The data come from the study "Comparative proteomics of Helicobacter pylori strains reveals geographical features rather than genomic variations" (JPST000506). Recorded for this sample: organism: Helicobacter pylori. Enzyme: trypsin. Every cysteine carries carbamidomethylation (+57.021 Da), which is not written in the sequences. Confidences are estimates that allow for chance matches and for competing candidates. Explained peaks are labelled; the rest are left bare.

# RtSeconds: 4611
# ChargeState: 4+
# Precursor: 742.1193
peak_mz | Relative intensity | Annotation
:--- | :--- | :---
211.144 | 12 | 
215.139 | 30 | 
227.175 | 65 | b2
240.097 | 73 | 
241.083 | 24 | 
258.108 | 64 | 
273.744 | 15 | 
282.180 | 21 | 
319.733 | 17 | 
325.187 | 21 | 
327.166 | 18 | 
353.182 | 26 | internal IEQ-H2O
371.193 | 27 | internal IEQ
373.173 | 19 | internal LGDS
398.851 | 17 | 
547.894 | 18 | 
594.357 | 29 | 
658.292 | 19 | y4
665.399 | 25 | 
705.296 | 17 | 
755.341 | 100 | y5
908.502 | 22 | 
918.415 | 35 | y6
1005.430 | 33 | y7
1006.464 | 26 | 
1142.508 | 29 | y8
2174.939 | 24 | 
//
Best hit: IIEQLGDSLLLEQEIEHSYPHCWR (90%)
Molecular formula: C132H201N35O41S
Precursor error: +1.4 ppm
Share of listed intensity explained: 43%
Bond coverage: 6 of 23
Source protein: Isoleucine--tRNA ligase (ileS, P56456)
Position in protein: 380-403
Species: Helicobacter pylori
Neutral mass: 2964.448 Da